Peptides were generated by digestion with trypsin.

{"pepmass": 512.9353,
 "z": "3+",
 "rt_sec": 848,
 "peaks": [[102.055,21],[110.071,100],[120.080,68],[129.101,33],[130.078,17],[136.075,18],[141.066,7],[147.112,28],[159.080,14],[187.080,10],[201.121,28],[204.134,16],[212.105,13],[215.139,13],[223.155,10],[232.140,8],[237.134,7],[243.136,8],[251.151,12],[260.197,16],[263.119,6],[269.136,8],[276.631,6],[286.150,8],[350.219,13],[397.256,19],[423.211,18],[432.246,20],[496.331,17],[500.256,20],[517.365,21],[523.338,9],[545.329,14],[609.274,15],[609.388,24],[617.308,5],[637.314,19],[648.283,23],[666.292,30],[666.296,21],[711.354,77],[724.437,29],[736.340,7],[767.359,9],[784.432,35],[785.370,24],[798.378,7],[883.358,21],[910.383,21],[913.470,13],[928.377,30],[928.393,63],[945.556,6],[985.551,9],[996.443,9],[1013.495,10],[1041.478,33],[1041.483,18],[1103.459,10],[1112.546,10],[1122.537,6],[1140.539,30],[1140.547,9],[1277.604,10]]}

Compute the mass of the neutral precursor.
1535.784 Da = 3 × (m/z − 1.00728).

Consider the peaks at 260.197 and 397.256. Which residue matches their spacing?
They sit 137.059 apart, and that matches histidine (H) (residue mass 137.059).

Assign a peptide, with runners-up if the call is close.
ERHEGGFDLVHIK (very strong)

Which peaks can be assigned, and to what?
ion	m/z
a1	102.06
immonium H	110.07
immonium F	120.08
y1-H2O	129.10
y1	147.11
internal-HI-CO	223.16
internal-VH	237.13
internal-HI	251.15
y2	260.20
b4^2	276.63
b2	286.15
internal-LVH	350.22
y3	397.26
b3	423.21
b5	609.27
b6-H2O	648.28
b6	666.30
y6	724.44
b8-H2O	910.38
b8	928.39
y9	985.55
b9	1041.48
a10	1112.55
b10-H2O	1122.54
b10	1140.55
b11	1277.60